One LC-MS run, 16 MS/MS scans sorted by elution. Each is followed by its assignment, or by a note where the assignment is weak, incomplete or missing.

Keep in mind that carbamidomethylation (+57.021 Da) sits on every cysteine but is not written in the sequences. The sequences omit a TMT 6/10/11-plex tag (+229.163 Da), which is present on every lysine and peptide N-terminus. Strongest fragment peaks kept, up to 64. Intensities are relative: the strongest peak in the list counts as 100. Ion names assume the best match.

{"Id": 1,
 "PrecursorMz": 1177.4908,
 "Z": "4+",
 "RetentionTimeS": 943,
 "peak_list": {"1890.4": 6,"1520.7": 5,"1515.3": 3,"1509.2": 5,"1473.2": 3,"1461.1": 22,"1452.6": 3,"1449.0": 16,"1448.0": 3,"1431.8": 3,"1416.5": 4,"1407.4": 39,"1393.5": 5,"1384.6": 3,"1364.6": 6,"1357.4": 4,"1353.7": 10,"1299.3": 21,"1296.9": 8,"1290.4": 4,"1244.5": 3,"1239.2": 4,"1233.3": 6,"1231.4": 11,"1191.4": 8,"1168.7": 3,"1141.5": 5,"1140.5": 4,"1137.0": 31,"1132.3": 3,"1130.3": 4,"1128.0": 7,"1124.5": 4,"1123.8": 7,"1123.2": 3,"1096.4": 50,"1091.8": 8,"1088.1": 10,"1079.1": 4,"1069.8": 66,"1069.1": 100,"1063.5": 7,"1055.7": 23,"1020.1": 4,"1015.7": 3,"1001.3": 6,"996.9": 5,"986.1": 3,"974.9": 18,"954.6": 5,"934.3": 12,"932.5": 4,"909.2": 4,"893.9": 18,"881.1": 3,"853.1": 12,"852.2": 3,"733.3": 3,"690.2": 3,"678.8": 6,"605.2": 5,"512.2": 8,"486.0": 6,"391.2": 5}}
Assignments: no ion series assigned
Candidates: unidentified

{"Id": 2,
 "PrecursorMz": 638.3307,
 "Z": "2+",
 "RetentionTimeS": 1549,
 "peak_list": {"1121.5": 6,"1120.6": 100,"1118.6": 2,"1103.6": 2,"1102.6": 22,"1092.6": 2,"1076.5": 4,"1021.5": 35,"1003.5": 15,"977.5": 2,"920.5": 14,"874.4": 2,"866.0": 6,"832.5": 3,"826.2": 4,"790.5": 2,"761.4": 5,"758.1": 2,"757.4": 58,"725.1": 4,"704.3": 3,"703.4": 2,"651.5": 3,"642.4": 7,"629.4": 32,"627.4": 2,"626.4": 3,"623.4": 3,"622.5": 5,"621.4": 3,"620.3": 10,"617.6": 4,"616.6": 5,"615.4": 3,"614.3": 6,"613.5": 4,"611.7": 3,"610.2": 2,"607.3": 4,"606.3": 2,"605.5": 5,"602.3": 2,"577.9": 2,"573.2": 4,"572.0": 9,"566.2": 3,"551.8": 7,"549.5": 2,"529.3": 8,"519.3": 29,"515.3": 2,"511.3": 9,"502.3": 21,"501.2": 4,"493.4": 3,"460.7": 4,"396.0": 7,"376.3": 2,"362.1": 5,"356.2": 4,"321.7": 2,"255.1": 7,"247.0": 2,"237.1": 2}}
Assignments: no ion series assigned
Candidates: no reliable match

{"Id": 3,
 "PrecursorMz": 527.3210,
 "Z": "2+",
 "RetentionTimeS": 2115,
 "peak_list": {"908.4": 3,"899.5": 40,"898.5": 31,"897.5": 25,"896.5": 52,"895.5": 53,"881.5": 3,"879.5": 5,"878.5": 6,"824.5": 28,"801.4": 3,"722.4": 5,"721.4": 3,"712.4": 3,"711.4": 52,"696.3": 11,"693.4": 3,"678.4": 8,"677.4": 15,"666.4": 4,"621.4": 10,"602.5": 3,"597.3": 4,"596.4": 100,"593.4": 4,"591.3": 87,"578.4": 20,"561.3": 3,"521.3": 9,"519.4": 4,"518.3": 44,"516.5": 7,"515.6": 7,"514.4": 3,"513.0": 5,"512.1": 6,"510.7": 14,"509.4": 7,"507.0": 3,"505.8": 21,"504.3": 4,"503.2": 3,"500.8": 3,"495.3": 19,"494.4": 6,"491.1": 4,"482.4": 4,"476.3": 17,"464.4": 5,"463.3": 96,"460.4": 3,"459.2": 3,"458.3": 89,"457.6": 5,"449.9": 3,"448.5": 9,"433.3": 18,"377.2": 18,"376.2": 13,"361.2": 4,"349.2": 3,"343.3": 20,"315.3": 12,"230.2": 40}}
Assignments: no ion series assigned
Candidates: unassigned

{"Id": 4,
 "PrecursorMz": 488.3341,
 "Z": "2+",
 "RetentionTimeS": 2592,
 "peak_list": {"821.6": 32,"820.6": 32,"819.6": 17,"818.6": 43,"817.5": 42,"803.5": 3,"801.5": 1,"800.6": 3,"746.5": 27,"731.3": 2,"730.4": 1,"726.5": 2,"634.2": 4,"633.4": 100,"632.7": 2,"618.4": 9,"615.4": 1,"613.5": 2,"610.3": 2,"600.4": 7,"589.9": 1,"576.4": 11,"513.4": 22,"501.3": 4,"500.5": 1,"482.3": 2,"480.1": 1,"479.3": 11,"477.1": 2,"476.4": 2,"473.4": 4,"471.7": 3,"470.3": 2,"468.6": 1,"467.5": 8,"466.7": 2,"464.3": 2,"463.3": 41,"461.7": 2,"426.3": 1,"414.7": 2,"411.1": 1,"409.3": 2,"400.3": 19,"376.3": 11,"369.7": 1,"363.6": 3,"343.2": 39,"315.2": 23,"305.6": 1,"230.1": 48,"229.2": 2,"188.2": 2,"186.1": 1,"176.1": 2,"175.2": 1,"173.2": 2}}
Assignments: no ion series assigned
Candidates: not identified

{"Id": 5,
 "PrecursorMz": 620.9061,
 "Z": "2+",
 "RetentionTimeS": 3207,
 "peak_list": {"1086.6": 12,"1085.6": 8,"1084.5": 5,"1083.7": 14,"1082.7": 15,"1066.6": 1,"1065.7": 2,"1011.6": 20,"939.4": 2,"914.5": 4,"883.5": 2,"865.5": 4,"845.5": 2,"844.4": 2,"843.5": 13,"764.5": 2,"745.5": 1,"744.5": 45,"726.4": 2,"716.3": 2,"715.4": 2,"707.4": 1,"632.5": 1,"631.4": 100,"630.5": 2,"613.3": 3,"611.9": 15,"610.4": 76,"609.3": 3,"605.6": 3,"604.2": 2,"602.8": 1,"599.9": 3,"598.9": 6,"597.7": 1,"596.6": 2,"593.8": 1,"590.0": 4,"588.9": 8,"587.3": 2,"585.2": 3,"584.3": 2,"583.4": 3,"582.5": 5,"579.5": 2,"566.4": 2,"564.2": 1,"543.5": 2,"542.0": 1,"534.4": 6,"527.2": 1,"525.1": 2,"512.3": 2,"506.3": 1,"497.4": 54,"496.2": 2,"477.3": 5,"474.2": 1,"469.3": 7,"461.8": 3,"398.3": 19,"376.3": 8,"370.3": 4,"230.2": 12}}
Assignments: y(1) (376.3), y(2) (477.3), y(3) (534.4), y(4) (631.4), y(5) (744.5), y(6) (843.5), y(7) (914.5), b(2) (398.3), b(3) (497.4), b(4) (610.4), b(6) (764.5), b(7) (865.5), a(2) (370.3), a(3) (469.3), a(4) (582.5), p-H2O^2 (611.9), y(4) isotope (632.5), y(5) isotope (745.5), y(6) isotope (844.4)
Candidates:
1. PAVLPGTK [good, 90%]
Order not shown by the fragments: none

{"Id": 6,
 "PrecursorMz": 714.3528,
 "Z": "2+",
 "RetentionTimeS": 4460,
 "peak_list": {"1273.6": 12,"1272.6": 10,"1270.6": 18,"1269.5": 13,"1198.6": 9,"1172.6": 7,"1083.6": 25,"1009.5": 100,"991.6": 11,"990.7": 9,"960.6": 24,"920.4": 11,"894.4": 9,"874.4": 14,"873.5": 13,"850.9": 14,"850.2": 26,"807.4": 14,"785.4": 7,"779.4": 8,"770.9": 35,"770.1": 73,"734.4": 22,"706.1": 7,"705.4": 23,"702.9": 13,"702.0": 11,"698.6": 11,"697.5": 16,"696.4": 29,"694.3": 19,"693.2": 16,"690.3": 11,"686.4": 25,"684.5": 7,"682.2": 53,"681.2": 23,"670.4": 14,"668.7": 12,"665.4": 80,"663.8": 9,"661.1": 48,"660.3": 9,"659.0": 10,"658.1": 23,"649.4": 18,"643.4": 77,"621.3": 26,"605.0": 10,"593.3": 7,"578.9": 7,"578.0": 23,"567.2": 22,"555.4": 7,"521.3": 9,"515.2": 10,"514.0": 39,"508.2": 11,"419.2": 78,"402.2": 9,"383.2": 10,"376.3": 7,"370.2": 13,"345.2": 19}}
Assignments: no ion series assigned
Candidates: no confident match

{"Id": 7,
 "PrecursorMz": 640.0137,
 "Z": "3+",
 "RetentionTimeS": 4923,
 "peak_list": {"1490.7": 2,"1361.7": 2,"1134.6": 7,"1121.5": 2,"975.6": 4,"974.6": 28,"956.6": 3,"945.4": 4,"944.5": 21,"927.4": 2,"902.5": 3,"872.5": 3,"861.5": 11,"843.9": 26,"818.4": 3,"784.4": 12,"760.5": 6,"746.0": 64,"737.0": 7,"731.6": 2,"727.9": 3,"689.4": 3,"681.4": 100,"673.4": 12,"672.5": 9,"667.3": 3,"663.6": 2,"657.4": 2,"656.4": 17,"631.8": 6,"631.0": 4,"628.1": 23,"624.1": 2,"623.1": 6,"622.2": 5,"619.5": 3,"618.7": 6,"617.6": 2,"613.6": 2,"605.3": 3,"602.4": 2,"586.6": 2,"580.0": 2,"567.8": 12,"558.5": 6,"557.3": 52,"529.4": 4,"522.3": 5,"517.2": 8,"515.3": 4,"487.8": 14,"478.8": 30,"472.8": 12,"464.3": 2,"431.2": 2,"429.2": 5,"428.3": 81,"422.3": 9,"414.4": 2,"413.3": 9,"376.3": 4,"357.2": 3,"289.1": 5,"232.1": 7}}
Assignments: no ion series assigned
Candidates: no reliable match

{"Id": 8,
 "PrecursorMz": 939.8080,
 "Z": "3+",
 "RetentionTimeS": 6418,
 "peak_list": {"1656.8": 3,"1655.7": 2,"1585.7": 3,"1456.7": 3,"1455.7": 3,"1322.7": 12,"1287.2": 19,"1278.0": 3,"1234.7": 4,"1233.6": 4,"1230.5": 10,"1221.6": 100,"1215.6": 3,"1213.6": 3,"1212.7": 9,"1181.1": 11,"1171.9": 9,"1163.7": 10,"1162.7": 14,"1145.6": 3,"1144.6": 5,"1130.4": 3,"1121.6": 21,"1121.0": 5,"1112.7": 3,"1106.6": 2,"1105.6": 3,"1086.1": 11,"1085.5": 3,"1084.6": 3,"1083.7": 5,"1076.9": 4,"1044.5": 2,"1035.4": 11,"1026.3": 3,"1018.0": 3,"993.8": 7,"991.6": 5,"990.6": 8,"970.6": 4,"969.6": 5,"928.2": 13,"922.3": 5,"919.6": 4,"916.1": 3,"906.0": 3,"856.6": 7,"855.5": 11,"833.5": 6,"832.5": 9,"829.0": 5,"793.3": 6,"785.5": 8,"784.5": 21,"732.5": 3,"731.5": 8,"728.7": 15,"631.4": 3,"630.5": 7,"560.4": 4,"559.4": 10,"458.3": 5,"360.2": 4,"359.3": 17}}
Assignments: no ion series assigned
Candidates: no reliable match

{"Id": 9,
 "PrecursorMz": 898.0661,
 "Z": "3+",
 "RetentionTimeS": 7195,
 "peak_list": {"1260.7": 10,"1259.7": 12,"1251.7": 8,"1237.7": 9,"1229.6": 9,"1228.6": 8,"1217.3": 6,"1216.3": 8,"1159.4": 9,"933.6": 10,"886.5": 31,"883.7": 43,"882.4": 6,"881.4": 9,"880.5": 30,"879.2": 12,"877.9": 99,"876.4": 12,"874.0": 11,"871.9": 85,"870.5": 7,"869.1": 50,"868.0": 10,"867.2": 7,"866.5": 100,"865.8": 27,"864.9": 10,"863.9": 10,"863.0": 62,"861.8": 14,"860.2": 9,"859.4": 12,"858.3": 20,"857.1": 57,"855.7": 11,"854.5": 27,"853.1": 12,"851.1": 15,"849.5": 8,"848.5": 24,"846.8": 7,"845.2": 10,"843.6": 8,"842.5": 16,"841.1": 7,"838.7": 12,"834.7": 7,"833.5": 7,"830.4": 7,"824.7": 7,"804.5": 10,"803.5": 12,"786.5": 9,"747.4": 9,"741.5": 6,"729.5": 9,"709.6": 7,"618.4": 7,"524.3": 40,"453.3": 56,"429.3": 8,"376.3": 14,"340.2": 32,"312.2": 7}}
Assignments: no ion series assigned
Candidates: no peptide assigned

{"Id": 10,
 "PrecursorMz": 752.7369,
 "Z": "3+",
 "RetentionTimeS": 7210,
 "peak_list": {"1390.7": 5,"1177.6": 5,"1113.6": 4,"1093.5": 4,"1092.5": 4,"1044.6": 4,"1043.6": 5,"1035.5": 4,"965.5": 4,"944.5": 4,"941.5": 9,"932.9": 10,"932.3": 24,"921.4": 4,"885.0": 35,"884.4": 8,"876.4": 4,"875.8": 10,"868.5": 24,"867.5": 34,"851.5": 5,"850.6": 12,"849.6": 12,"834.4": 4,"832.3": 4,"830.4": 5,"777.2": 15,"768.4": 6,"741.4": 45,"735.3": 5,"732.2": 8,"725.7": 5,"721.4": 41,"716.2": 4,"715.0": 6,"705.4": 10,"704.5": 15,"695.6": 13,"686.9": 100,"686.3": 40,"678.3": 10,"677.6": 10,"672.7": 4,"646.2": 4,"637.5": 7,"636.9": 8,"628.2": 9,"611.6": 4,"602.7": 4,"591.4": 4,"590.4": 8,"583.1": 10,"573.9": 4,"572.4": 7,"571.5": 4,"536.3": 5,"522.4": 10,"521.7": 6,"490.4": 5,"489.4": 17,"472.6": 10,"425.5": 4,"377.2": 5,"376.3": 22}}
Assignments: y(1) (376.3), y(2) (489.4), y(3) (590.4), y(4) (704.5), y(5) (867.5), y(8)^2 (583.1), y(9)^2 (611.6), b(6) (921.4), b(7) (1035.5), b(8) (1092.5), b(11)^2 (695.6), b(12)^2 (777.2), b(14)^2 (884.4), y(5)-H2O (849.6), y(5)-NH3 (850.6), y(8)-H2O^2 (573.9), b(10)-H2O^2 (636.9), b(11)-H2O^2 (686.3), y(1) isotope (377.2), y(2) isotope (490.4), y(3) isotope (591.4), y(5)-NH3 isotope (851.5), y(5) isotope (868.5)
Candidates:
1. VNFDSENGPTVYNTLK [good, 95%]
Order not shown by the fragments: V1-E6, P9-V11

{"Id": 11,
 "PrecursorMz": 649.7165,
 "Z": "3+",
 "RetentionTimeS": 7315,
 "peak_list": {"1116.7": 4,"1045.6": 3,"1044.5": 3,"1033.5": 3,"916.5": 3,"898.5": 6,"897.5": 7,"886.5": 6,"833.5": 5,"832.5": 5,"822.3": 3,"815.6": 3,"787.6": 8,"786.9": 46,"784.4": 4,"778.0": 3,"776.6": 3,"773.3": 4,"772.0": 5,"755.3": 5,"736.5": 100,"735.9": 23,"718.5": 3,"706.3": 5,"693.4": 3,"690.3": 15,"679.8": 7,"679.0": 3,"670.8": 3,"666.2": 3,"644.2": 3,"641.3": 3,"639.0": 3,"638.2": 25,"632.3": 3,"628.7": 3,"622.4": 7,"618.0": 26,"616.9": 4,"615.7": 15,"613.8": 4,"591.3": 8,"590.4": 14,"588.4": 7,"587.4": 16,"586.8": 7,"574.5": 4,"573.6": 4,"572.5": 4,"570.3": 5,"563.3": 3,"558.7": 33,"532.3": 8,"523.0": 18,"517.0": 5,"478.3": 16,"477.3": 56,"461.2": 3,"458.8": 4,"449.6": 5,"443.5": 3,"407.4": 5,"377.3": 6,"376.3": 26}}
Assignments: no ion series assigned
Candidates: no confident match

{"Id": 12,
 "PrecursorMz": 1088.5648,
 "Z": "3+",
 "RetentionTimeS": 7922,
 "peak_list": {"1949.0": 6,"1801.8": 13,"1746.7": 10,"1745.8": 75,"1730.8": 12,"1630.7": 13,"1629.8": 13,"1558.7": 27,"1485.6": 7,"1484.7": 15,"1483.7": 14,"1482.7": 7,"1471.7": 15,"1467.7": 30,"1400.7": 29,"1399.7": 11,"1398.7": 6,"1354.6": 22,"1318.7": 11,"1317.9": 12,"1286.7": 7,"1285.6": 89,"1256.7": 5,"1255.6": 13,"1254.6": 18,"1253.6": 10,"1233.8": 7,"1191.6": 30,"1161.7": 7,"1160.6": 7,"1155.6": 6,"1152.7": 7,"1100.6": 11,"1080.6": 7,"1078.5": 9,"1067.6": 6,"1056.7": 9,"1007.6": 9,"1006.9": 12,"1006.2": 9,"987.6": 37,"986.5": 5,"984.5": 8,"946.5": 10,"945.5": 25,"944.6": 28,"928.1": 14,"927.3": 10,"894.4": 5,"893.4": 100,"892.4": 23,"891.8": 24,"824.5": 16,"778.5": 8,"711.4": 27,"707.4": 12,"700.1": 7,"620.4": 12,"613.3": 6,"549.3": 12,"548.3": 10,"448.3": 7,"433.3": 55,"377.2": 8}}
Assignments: no ion series assigned
Candidates: no reliable match

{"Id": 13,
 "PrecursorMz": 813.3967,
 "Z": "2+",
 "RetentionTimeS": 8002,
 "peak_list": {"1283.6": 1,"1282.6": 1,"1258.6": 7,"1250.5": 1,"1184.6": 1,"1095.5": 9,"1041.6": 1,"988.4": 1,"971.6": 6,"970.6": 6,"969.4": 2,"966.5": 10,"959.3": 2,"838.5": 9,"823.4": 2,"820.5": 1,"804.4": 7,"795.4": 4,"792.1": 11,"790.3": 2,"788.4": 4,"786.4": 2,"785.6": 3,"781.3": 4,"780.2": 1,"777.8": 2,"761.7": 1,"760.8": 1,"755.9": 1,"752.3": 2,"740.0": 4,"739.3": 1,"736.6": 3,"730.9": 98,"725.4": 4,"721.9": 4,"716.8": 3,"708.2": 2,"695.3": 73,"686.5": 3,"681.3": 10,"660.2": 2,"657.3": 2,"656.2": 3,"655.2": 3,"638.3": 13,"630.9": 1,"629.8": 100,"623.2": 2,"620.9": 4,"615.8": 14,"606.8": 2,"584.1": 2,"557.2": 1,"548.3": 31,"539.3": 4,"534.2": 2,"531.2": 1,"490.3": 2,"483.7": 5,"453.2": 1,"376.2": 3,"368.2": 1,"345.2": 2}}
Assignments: no ion series assigned
Candidates: no confident match

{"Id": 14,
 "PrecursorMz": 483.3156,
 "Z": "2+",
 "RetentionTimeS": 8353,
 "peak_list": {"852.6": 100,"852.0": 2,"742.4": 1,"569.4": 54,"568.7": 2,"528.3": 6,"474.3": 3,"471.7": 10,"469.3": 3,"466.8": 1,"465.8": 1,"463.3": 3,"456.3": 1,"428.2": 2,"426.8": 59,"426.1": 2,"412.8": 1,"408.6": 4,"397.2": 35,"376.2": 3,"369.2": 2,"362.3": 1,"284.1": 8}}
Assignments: no ion series assigned
Candidates: unassigned

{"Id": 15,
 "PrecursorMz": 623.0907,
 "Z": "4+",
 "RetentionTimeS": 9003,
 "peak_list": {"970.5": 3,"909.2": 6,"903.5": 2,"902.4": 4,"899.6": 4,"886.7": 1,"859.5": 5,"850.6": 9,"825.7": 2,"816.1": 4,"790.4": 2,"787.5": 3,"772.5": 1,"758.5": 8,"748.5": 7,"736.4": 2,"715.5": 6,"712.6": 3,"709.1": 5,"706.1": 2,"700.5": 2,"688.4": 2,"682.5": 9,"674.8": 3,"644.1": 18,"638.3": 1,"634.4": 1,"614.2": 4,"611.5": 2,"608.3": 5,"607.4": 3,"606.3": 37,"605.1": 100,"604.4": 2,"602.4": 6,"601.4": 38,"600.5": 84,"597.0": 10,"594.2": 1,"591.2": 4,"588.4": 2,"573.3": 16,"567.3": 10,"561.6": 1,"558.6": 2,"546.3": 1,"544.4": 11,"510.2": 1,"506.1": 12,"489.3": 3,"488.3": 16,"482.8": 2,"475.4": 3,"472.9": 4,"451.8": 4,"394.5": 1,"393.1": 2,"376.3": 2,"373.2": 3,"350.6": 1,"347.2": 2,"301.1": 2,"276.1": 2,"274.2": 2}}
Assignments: no ion series assigned
Candidates: unassigned

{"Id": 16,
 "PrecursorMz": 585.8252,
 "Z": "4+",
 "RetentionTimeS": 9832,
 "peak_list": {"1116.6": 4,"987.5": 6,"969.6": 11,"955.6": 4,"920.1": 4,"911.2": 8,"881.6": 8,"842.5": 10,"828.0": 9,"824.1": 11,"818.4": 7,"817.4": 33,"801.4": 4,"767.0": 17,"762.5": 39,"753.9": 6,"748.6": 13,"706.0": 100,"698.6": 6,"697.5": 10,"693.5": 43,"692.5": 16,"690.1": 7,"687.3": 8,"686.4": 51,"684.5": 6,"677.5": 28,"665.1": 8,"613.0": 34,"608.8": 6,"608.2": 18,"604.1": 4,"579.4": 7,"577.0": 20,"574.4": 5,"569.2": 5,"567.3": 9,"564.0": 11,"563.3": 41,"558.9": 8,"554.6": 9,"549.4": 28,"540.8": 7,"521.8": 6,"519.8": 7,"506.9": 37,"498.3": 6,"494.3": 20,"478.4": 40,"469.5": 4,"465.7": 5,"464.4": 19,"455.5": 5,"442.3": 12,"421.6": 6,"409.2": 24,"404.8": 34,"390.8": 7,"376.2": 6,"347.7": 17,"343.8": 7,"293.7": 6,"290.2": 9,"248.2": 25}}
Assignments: no ion series assigned
Candidates: none found

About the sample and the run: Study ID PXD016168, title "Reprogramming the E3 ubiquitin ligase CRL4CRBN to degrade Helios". Sample from Homo sapiens. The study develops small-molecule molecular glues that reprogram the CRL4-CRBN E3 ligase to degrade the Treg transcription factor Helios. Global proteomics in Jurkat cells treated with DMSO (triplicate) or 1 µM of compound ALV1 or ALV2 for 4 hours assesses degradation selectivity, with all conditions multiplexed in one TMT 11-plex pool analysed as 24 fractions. Recorded for this sample: run type: fraction series; strain: Jurkat; material: cells; health: T-cell acute lymphoblastic leukemia cell line; time: 4 hours; tmt channels: vehicle (DMSO) x3, ALV1 1 µM, ALV2 1 µM; fraction: 3. Cleaved with trypsin. Instrument: Orbitrap Fusion Lumos, CID. Low-resolution MS/MS; allow 0.5 m/z on fragment masses.